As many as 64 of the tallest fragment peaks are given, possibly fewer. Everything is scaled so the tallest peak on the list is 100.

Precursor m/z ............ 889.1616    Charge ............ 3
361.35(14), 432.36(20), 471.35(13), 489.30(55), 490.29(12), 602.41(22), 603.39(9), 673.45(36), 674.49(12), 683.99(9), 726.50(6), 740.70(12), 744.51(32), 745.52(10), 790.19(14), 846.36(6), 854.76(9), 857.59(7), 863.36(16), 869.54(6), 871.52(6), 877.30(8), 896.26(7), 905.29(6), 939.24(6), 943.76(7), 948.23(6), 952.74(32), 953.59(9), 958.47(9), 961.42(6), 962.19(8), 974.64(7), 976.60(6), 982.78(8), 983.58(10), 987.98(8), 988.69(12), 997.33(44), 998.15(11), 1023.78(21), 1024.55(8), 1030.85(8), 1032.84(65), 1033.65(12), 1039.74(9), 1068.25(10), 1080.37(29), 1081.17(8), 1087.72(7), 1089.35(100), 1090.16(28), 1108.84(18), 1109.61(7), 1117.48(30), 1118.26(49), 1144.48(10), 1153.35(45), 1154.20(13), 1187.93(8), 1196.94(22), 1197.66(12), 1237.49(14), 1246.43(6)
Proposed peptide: IIGC[Carbamidomethyl]THITAQTAVLVETLAALGASVR - near certain
Modified residues: carbamidomethylation on C4
Chemical formula: C116H201N33O36S
Precursor mass error: -0.1 ppm
Intensity explained: 67%
Cleavages seen: 13 of 25
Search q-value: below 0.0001
Peak annotations:
361.35(14) [y3], 432.36(20) [y4], 471.35(13) [y5-H2O], 489.30(55) [y5], 490.29(12) [y5 iso1], 602.41(22) [y6], 603.39(9) [y6 iso1], 673.45(36) [y7], 674.49(12) [y7 iso1], 683.99(9) [b13²⁺], 726.50(6) [unassigned], 740.70(12) [b14²⁺], 744.51(32) [y8], 745.52(10) [y8 iso1], 790.19(14) [b15²⁺], 846.36(6) [unassigned], 854.76(9) [b16²⁺], 857.59(7) [y9], 863.36(16) [unassigned], 869.54(6) [unassigned], 871.52(6) [unassigned], 877.30(8) [unassigned], 896.26(7) [unassigned], 905.29(6) [b17²⁺], 939.24(6) [unassigned], 943.76(7) [unassigned], 948.23(6) [unassigned], 952.74(32) [b18-H2O²⁺], 953.59(9) [unassigned], 958.47(9) [unassigned], 961.42(6) [unassigned], 962.19(8) [unassigned], 974.64(7) [unassigned], 976.60(6) [unassigned], 982.78(8) [unassigned], 983.58(10) [unassigned], 987.98(8) [unassigned], 988.69(12) [unassigned], 997.33(44) [b19²⁺], 998.15(11) [unassigned], 1023.78(21) [b20-H2O²⁺], 1024.55(8) [unassigned], 1030.85(8) [unassigned], 1032.84(65) [b20²⁺], 1033.65(12) [unassigned], 1039.74(9) [unassigned], 1068.25(10) [unassigned], 1080.37(29) [b21-H2O²⁺], 1081.17(8) [unassigned], 1087.72(7) [y11], 1089.35(100) [b21²⁺], 1090.16(28) [unassigned], 1108.84(18) [b22-H2O²⁺], 1109.61(7) [unassigned], 1117.48(30) [b22²⁺], 1118.26(49) [unassigned], 1144.48(10) [unassigned], 1153.35(45) [b23²⁺], 1154.20(13) [unassigned], 1187.93(8) [b24-H2O²⁺], 1196.94(22) [b24²⁺], 1197.66(12) [unassigned], 1237.49(14) [unassigned], 1246.43(6) [b25²⁺]

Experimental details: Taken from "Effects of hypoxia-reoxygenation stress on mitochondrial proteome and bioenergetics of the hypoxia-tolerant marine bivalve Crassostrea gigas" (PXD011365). Taxonomy: Magallana gigas. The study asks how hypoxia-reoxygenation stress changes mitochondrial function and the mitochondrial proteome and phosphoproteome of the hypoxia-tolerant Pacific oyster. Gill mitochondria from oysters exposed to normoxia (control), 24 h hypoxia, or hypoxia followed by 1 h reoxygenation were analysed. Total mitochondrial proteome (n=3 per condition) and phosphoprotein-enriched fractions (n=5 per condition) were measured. Sample conditions: material: gill mitochondria; extract: phosphoprotein-enriched mitochondrial proteins. Protein cleavage by trypsin. Fragments were measured at unit resolution, so match them within 0.5 m/z.